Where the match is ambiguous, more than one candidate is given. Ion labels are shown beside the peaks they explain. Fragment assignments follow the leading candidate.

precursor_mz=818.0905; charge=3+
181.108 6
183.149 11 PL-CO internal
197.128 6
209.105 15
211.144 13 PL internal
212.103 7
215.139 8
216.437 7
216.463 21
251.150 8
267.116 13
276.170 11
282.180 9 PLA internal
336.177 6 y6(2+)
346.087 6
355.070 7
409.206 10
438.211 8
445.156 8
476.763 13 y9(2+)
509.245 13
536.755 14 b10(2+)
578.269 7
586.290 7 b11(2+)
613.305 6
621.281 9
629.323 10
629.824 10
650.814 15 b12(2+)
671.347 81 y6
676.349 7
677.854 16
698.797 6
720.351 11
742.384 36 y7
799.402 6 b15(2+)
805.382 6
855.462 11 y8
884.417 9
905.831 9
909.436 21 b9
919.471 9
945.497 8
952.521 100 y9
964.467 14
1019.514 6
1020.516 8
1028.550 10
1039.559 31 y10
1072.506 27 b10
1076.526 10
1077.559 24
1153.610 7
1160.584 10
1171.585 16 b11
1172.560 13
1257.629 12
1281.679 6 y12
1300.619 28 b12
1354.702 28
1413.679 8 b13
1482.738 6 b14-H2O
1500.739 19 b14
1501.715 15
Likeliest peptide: ADGPRPSLDYVELSPLAPSSPQR
Reliability: probable
PTMs: none | Elemental formula: C107H170N30O36 | Theoretical neutral mass: 2451.2394 Da | Precursor error: +4.2 ppm | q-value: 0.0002 | Protein: TRIO and F-actin-binding protein (Triobp, Q99KW3) | Protein's organism: Mus musculus

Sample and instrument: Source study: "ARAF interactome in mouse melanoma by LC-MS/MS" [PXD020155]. The material is from Mus musculus. Enzyme: trypsin. Measured on Q Exactive HF-X (HCD).